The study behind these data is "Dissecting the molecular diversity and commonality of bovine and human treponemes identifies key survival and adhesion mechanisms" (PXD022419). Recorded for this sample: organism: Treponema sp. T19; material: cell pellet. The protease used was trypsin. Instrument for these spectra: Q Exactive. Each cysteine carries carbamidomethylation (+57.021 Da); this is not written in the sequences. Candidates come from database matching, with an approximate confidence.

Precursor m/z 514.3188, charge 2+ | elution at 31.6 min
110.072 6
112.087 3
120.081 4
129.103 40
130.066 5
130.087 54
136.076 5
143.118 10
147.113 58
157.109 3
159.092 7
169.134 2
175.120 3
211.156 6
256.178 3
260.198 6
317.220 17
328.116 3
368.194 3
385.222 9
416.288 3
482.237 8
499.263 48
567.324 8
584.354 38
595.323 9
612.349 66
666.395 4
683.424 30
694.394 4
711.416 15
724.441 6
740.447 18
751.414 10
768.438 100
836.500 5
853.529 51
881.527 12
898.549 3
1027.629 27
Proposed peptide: RVENLVGIK (very strong, 99%)
Modified residues: none
Calculated mass: 1026.6186 Da
Mass error: +4.3 ppm
Bonds covered: 7 of 8
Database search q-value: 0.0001
Protein: Pyruvate, phosphate dikinase (HMPREF9195_01459, A0AA87NQM2)
Residues: 240-248
Order taken from the database: R1-V2
Peak identities: 147.11 is y1+ | 260.20 is y2+ | 317.22 is y3+ | 416.29 is y4+ | 256.18 is b2+ | 385.22 is b3+ | 499.26 is b4+ | 612.35 is b5+ | 711.42 is b6+ | 768.44 is b7+ | 881.53 is b8+ | 129.10 is y1-H2O+ | 130.09 is y1-NH3+ | 368.19 is b3-NH3+ | 482.24 is b4-NH3+ | 595.32 is b5-NH3+ | 694.39 is b6-NH3+ | 751.41 is b7-NH3+ | 584.35 is a5+ | 683.42 is a6+ | 740.45 is a7+ | 853.53 is a8+ | 1027.63 is precursor+ | 112.09 is imm. R-NH3